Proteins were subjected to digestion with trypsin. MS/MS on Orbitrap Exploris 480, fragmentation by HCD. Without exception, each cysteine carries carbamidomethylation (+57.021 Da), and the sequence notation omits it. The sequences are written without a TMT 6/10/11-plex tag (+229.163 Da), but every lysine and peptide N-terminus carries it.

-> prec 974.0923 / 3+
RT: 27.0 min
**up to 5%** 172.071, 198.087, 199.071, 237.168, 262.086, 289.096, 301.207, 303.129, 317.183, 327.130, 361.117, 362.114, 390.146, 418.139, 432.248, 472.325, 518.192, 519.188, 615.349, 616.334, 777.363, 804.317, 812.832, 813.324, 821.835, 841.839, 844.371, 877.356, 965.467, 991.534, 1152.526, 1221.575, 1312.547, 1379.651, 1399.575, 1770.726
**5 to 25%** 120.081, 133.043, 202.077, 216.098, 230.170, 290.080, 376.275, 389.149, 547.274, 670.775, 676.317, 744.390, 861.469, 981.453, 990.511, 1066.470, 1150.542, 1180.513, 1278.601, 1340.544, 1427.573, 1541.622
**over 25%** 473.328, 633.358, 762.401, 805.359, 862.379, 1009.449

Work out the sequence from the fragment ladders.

The neutral mass calculated from the precursor m/z 974.0923 and charge 3+ is 2919.255 Da.

The y series is read from the C-terminus and starts from water plus a proton (19.018):
y1 376.275: +357.257 = K(+229.16)
y2 473.328: +97.053 = P
y3 633.358: +160.030 = C(+57.02)
y4 762.401: +129.043 = E
y5 861.469: +99.068 = V
y6 990.511: +129.042 = E
y7 1150.542: +160.031 = C(+57.02)
y8 1221.575: +71.033 = A
y9 1278.601: +57.026 = G
y10 1379.651: +101.050 = T
MH+ - last y ion: 1540.61 = an unresolved gap

b ladder, starting at 1.007 for a proton, read from the N-terminus:
b1 301.207: +300.200 = A with the terminal +229.16
b2 432.248: +131.041 = M
b3 547.274: +115.026 = D
b4 676.317: +129.043 = E
b5 805.359: +129.042 = E
b6 862.379: +57.020 = G
b7 1009.449: +147.070 = F
b8 1066.470: +57.021 = G
b9 1180.513: +114.043 = N
b10 1340.544: +160.031 = C(+57.02)
b11 1427.573: +87.029 = S
b12 1541.622: +114.049 = N
b(n) 1770.726: +229.104 = tentatively Q + T, order unknown

The spectrum matches AMDEEGFGNCSNTGACEVECPK, whose calculated mass is 2919.255 Da.

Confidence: 99%
Assignments:
y2	473.328
y4	762.401
y3	633.358
b6	862.379
b7	1009.449
b5	805.359
y5	861.469
b9	1180.513
b3	547.274
y1	376.275
immonium F	120.081
y7	1150.542
tag ion	230.170
b8	1066.470
immonium C(cam)	133.043
b4	676.317
int CE	290.080
y6	990.511
a7	981.453
y9	1278.601
b10	1340.544
y4-H2O	744.390
int CEV	389.149
int NT	216.098
b11	1427.573
b12	1541.622
a5	777.363
y8	1221.575
b2	432.248
b1	301.207
b6-H2O	844.371
a9	1152.526
int CE-CO	262.086
a10	1312.547
y3²⁺	317.183
y10	1379.651
y3-H2O	615.349
int GAC	289.096
int ACE	361.117
y3-NH3	616.334
int GACE	418.139
b15	1770.726
int SNT	303.129
int CEVE	518.192
y2²⁺	237.168
int GN	172.071
int NCS	362.114
a11	1399.575
int NT-H2O	198.087
int TGAC	390.146